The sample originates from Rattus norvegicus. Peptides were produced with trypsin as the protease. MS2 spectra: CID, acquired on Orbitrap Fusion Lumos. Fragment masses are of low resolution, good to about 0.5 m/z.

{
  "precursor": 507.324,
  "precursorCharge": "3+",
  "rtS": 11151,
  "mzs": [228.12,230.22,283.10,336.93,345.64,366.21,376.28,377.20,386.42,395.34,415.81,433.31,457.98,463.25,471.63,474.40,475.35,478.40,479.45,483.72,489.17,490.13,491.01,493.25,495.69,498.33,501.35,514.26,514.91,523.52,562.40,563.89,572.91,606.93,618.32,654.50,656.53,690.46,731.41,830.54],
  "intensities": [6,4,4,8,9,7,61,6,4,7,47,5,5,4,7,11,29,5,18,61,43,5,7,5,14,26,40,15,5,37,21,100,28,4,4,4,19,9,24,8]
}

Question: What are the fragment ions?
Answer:
ion	m/z
y1	376.28
y2	475.35
y3	562.40
y4	690.46
y4^2	345.64
y5^2	395.34
b4	618.32
b5	731.41
b5^2	366.21
b6	830.54
b6^2	415.81
b8^2	523.52
b9^2	572.91
y7-H2O^2	478.40
b8-H2O^2	514.26
b9-H2O^2	563.89
parent-H2O^3	501.35
y1+i	377.20

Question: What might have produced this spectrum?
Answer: (tmt)-AFVAIVQSVK(tmt), probability 0.99